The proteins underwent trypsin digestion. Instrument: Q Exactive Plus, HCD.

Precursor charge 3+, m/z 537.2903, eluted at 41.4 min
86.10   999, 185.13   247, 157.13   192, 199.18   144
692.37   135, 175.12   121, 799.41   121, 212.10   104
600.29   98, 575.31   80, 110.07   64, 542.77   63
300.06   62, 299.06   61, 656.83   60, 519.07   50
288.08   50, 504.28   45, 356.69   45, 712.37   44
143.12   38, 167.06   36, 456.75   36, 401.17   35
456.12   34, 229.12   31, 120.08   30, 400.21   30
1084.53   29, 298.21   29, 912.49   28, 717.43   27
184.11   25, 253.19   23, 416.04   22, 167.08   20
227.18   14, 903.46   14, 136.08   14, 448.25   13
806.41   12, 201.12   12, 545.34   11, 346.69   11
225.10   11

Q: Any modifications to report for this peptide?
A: None to report.

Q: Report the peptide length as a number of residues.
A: Length: 15 residues.

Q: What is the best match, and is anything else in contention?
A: IALIDGDISHATLDR
How sure: firm, 99%

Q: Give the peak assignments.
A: 86.10: immonium L/I | 110.07: immonium H | 157.13: a2 | 175.12: y1 | 185.13: b2 | 199.18: internal-LI-CO | 201.12: internal-IS | 225.10: internal-SH | 227.18: internal-LI | 229.12: internal-ID | 288.08: internal-DGD | 298.21: b3 | 356.69: y6²⁺ | 400.21: y7²⁺ | 401.17: internal-IDGD | 456.75: y8²⁺ | 504.28: y4 | 542.77: y10²⁺ | 575.31: y5 | 600.29: y11²⁺ | 656.83: y12²⁺ | 712.37: y6 | 799.41: y7 | 912.49: y8 | 1084.53: y10

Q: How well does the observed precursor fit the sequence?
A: The mass error is +1.2 ppm, as the calculated m/z is 537.2897.

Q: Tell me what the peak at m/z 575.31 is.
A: At m/z 575.31: y5, corresponding to the last 5 residues (ATLDR), charge 1+.

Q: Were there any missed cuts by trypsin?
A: No.